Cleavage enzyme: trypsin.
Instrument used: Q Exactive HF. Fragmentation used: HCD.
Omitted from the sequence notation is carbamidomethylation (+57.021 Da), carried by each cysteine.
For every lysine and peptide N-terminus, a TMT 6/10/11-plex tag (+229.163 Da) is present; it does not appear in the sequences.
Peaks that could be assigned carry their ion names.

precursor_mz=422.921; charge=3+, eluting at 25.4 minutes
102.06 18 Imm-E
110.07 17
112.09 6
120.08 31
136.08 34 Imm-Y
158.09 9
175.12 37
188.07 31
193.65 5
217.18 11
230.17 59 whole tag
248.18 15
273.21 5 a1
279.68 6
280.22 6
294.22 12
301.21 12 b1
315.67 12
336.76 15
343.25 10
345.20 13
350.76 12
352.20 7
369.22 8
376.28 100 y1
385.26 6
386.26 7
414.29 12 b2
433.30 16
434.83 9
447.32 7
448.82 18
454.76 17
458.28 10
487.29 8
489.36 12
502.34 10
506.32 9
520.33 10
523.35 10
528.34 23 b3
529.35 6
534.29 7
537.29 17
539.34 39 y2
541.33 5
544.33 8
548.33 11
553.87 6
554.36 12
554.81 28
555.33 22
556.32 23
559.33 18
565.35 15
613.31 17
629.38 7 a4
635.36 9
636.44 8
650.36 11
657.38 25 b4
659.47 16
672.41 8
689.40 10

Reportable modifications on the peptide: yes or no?
No modification to report.

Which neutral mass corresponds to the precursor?
Neutral mass = 3 × (m/z − 1.00728) = 1265.741 Da.

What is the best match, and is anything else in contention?
AINEAYK, probability 99%

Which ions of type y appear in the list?
y1 and y2.

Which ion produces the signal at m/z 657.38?
m/z 657.38 is labelled b4, which refers to the first 4 residues (AINE), charge 1+.